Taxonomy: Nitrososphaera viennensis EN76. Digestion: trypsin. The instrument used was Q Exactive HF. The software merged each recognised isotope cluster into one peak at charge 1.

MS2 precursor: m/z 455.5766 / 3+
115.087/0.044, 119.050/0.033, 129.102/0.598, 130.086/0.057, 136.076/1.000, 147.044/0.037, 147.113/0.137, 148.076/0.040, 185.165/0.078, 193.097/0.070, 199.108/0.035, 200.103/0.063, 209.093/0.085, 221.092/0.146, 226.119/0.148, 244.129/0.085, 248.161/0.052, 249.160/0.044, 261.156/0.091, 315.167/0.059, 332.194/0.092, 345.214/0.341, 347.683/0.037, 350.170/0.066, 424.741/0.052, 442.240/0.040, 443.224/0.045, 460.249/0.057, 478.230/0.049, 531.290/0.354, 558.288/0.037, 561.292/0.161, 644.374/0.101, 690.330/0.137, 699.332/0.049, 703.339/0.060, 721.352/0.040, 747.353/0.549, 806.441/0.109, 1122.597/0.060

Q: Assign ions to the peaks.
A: y1-H2O 129.102 | y1-NH3 130.086 | immonium Y 136.076 | y1 147.113 | int. AQ 200.103 | b2-H2O 226.119 | b2 244.129 | y2 261.156 | b3 315.167 | y3 332.194 | y4-H2O 442.240 | y4-NH3 443.224 | y4 460.249 | int. ADKY 478.230 | y5 531.290 | b5 558.288 | y6 644.374 | b6-H2O 703.339 | b6 721.352

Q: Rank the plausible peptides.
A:
- DKADKYIAQANK [99%]

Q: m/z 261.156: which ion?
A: What appears at m/z 261.156 is y2, namely the last 2 residues (NK), charge 1+.

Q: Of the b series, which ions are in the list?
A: b2, b3, b5 and b6.